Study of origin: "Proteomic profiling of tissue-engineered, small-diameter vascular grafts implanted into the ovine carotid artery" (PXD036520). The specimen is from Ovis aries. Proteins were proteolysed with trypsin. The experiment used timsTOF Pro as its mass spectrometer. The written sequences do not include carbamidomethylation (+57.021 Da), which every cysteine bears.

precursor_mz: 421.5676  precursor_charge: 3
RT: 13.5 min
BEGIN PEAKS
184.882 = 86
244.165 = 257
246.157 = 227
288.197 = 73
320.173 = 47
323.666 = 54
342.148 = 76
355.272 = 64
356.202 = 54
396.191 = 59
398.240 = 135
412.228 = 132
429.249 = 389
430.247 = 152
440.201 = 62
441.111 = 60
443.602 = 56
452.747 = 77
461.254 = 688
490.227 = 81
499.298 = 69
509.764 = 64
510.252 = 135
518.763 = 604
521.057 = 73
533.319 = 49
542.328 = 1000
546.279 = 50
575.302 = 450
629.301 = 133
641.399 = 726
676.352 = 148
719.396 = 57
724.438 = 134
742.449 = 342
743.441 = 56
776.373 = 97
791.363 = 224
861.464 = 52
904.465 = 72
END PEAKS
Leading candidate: LLDKFREDAR
Match probability: 99%
Mods: none | Molecular formula: C55H91N17O17 | Monoisotopic mass: 1261.6779 Da | Backbone bonds with an ion: 6 of 9 | Observed mass: 1261.681 Da
Fragment ions:
246.157: y(2)
323.666: y(5)²⁺
461.254: y(7)²⁺
490.227: y(4)
509.764: y(8)-H2O²⁺
510.252: y(8)-NH3²⁺
518.763: y(8)²⁺
575.302: y(9)²⁺
629.301: y(5)-NH3
776.373: y(6)-NH3
904.465: y(7)-NH3